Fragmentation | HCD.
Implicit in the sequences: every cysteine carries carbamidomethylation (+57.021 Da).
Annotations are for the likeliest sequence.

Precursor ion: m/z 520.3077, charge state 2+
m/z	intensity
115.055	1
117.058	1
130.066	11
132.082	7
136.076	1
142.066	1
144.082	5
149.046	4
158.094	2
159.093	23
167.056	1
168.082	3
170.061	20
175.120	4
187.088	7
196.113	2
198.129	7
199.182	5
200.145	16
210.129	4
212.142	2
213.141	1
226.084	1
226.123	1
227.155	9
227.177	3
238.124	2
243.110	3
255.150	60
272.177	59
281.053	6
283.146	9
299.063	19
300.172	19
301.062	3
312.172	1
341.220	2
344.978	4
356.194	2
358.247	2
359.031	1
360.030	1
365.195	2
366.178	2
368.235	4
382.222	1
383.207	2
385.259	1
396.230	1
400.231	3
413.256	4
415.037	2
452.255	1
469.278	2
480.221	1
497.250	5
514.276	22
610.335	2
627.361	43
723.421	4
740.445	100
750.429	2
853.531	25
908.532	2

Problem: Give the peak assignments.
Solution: y1-NH3 (158.094), imm. W (159.093), y1 (175.120), LL-CO internal (199.182), LL internal (227.177), NQ internal (243.110), y2-NH3 (255.150), y2 (272.177), b2 (300.172), LLN internal (341.220), LNQ internal (356.194), y3-H2O (382.222), y3-NH3 (383.207), a3 (385.259), y3 (400.231), b3 (413.256), LLNQ internal (469.278), y4-NH3 (497.250), y4 (514.276), y5-NH3 (610.335), y5 (627.361), y6-NH3 (723.421), y6 (740.445), b6-H2O (750.429), y7 (853.531)

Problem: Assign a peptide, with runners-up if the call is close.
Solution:
* WLLLNQPR - 0.99

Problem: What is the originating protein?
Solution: Leucine-rich repeat-containing protein 15 (LRRC15, Q8TF66), residues 437 to 444.

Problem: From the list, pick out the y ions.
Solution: y1, y2, y3, y4, y5, y6 and y7.

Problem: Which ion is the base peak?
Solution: Peak m/z 740.445 -> y6: the last 6 residues (LLNQPR), charge 1+.

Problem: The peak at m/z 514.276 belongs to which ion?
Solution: That's y4 at m/z 514.276, in other words the last 4 residues (NQPR), charge 1+.